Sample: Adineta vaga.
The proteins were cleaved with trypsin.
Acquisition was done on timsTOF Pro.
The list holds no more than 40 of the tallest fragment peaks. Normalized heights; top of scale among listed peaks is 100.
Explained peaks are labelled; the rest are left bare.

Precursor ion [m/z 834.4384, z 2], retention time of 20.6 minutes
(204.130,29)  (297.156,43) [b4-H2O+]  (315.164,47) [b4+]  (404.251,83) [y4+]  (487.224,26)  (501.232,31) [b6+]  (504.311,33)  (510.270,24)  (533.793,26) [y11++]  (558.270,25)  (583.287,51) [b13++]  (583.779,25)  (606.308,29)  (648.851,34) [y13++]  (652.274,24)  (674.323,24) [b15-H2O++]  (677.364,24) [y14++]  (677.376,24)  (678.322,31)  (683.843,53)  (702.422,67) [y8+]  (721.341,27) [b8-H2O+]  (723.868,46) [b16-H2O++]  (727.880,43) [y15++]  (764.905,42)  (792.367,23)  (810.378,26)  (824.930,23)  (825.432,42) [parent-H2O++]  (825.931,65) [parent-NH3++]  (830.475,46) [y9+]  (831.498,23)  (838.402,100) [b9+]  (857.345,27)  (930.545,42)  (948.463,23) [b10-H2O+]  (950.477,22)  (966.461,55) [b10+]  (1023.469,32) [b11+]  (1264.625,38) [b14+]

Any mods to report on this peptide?
No.

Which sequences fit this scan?
AAATGETHVQGAAVTVGK (secure)

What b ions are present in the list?
b4, b6, b9, b10, b11, b13 and b14.

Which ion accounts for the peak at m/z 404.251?
The signal at m/z 404.251 corresponds to y4+, namely the last 4 residues (TVGK), charge 1+.

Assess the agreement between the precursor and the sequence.
The mass error is -1.0 ppm, as the calculated m/z is 834.4392.